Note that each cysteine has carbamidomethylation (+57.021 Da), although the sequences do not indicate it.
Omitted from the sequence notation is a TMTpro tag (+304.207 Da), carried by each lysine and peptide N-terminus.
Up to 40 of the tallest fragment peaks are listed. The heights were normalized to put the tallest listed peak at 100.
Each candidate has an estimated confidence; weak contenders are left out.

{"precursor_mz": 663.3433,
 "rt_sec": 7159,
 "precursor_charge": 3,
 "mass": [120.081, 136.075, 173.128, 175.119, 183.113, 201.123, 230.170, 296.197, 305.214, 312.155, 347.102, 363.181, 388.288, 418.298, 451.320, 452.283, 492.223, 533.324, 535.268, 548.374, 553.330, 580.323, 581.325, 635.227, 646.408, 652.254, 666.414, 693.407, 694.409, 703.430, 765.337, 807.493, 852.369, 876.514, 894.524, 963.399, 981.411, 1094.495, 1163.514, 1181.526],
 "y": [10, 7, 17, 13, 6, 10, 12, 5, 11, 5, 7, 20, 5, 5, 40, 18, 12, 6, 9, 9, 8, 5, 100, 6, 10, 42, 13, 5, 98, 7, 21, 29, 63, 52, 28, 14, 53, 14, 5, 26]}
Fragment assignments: y1 (175.12), y3 (363.18), y4 (492.22), y5 (652.25), y6 (765.34), y7 (852.37), y8 (981.41), y9 (1094.50), y10 (1181.53), b1 (452.28), b2 (581.33), b3 (694.41), b4 (807.49), b5 (894.52), y5-NH3 (635.23), y8-H2O (963.40), y10-H2O (1163.51), b5-H2O (876.51), a2 (553.33), a3 (666.41), internal-LS-CO (173.13), internal-LS-H2O (183.11), internal-LS (201.12), internal-CEG (347.10), imm(F) (120.08), whole tag (305.21)
Best candidate: FEILSLESLCEGMR, confident, 99%
Mods: only the fixed ones
Elemental formula: C80[13C]7H143N19[15N]2O27S2
Theoretical neutral mass: 1987.0079 Da
Error: +0.1 ppm
Share of listed intensity explained: 84%
Bonds covered: 12 of 13
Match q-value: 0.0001
Protein: Protein RRP5 homolog (Pdcd11, Q6NS46)
Location: 72-85
Protein's organism: Mus musculus

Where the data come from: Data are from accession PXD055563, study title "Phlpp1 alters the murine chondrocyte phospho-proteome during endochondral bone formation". The sample was sourced from Mus musculus. Sample details: material: chondrocytes; extract: total protein (unenriched); fraction: 10. Proteolytic enzyme: trypsin. Instrument used: Orbitrap Fusion Lumos.